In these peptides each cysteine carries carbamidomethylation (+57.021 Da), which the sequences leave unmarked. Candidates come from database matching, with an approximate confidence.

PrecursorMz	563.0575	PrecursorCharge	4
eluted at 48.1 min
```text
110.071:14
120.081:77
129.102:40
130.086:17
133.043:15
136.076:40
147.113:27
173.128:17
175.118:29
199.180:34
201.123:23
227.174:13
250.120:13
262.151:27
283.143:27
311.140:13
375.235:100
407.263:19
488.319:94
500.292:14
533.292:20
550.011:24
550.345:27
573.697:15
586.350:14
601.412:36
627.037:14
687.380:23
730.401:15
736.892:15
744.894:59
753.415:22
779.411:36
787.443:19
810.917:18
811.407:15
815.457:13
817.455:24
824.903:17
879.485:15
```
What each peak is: 175.118 = y1; 262.151 = y2; 375.235 = y3; 488.319 = y4; 601.412 = y5; 201.123 = b2; 586.350 = b6; 500.292 = b9^2; 687.380 = b12^2; 744.894 = b13^2; 824.903 = b14^2; 173.128 = a2; 199.180 = int(LL-CO); 227.174 = int(LL); 110.071 = immonium H; 120.081 = immonium F; 133.043 = immonium C(cam); 136.076 = immonium Y
Putative IDs:
  LSSKAVYLHLFNDCLLLSR (99%)
Molecular formula: C102H165N27O28S
Share of listed intensity explained: 59%
Cleavages seen: 10 of 18
Precursor neutral mass: 2248.201 Da
Order not shown by the fragments: L1-S2, S3-V6, Y7-H9, L10-N12

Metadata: Sample conditions: run type: standard. Fragmentation method: HCD. Source: synthetic peptides.